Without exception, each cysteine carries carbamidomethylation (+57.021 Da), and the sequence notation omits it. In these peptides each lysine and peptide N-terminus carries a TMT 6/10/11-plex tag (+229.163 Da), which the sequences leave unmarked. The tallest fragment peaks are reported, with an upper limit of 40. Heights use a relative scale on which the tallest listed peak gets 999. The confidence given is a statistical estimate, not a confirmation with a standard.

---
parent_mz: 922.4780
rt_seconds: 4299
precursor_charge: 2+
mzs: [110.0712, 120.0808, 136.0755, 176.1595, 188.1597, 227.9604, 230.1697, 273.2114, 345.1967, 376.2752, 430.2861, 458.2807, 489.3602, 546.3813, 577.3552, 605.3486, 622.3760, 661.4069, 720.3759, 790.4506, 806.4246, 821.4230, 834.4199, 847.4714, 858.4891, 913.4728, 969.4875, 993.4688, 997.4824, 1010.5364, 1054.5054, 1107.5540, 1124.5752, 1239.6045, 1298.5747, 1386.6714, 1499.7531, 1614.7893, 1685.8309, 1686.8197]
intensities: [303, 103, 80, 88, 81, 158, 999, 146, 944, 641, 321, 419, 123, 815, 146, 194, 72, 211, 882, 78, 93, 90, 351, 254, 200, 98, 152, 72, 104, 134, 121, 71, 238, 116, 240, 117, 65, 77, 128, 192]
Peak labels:
y1 +K: 376.2752
y2 +L: 489.3602
y3 +G: 546.3813
y4 +D: 661.4069
y5 +E: 790.4506
y6 +G: 847.4714
y7 +Y: 1010.5364
y8 +N: 1124.5752
y9 +D: 1239.6045
y10 +F: 1386.6714
y11 +I: 1499.7531
b1 +D: 345.1967
b2 +I: 458.2807
b3 +F: 605.3486
b4 +D: 720.3759
b5 +N: 834.4199
b6 +Y: 997.4824
b7 +G: 1054.5054
b9 +ED: 1298.5747
y8-NH3: 1107.5540
a2: 430.2861
a3: 577.3552
a5: 806.4246
a6: 969.4875
p-H2O²⁺: 913.4728
Imm-F: 120.0808
Imm-Y: 136.0755
tag ion: 230.1697
Candidates: {"DIFDNYGEDGLK": 0.99}
Error: +0.5 ppm; Intensity explained: 83%; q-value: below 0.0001; From protein: DnaJ protein homolog 1 (DnaJ-1, Q24133); Position in protein: 62-73; Protein's organism: Drosophila melanogaster

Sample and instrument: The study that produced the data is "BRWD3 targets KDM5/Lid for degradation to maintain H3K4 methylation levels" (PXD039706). The sample was taken from Drosophila melanogaster. Recorded for this sample: material: embryos; time: 18-24 h after egg laying; extract: anti-HA immunoprecipitation; mixed conditions: BRWD3-HA IP and Oregon-R control IP, 3 replicates each. The proteins underwent trypsin digestion. Spectra from Orbitrap Fusion, fragmentation method HCD.